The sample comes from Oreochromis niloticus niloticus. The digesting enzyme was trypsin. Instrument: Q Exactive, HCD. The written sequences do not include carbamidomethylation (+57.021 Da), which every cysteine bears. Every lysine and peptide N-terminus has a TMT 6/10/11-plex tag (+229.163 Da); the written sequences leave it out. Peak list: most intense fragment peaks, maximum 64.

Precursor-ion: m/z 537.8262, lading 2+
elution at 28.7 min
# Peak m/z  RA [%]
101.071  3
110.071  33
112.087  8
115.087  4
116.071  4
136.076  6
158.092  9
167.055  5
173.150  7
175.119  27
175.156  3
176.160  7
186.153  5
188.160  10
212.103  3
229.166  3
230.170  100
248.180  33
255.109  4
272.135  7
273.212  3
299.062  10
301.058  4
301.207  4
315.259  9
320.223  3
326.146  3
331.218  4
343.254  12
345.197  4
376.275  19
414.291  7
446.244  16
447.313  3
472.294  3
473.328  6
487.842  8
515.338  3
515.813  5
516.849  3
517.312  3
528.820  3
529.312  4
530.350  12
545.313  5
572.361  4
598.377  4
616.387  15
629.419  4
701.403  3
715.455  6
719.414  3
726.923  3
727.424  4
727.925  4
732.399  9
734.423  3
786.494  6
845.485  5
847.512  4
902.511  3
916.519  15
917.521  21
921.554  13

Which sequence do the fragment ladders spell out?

The neutral mass of the precursor (m/z 537.8262, 2+) is 1073.638 Da.

Beginning at a proton (1.007), read the b ions from the N-terminus:
b1 343.254: +342.247 = L/I with the terminal +229.16
b2 414.291: +71.037 = A
b3 515.338: +101.047 = T
b4 616.387: +101.049 = T
b5 715.455: +99.068 = V
b6 786.494: +71.039 = A
Final b -> MH+ less water: 270.14 = maybe N + R; order not shown

Result: LATTVA[270.14 Da], incomplete where a mass is shown. Mass does not tell L from I, so L stands for either.

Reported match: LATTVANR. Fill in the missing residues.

Gap 270.14 -> NR (270.144)
Calculated mass 1073.640 Da; observed 1073.638 Da.

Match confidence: almost certain, 99%
Annotated peaks: 112.087 -> immonium R-NH3, 158.092 -> y1-NH3, 175.119 -> y1, 230.170 -> intact tag, 272.135 -> y2-NH3, 315.259 -> a1, 343.254 -> b1, 414.291 -> b2, 515.338 -> b3, 528.820 -> prec-H2O++, 529.312 -> prec-NH3++, 598.377 -> b4-H2O, 616.387 -> b4, 715.455 -> b5, 732.399 -> y7, 786.494 -> b6